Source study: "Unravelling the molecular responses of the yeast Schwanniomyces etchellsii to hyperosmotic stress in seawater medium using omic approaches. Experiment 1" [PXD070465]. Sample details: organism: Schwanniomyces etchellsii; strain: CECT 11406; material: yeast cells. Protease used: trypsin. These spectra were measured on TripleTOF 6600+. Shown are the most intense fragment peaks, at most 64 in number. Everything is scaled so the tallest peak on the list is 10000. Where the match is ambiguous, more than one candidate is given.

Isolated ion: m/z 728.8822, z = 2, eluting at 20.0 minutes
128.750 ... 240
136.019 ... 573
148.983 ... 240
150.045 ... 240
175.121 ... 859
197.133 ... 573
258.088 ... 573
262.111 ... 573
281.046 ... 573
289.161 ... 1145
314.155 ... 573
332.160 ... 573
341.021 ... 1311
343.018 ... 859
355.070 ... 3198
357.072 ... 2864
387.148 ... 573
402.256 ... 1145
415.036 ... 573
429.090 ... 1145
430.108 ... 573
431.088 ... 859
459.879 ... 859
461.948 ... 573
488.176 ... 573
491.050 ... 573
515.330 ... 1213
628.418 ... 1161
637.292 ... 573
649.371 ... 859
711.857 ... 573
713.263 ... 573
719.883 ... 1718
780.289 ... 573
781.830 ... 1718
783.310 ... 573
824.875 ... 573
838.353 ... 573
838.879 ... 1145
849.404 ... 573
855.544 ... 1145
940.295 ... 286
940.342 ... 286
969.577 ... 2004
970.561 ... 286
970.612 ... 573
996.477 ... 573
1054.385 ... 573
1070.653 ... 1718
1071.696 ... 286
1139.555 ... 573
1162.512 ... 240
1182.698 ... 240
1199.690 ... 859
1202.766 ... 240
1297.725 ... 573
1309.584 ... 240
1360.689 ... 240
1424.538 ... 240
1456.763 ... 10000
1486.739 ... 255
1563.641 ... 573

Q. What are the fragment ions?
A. 175.121 (y1 +R); 289.161 (y2 +N); 515.330 (y4 +LL); 628.418 (y5 +L); 855.544 (y7 +QV); 969.577 (y8 +N); 1070.653 (y9 +T); 1199.690 (y10 +E); 258.088 (b2 +C(+57.02)P); 488.176 (b4 +ET); 713.263 (b6-NH3); 719.883 (prec-H2O^2); 1456.763 (prec)

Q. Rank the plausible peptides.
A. C(+57.02)PETNQVLLLNR 99%

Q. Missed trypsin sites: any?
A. No missed sites.

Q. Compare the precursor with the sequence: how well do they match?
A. Error in ppm: -0.4 (calculated m/z 728.8825).

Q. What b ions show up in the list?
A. b2 and b4.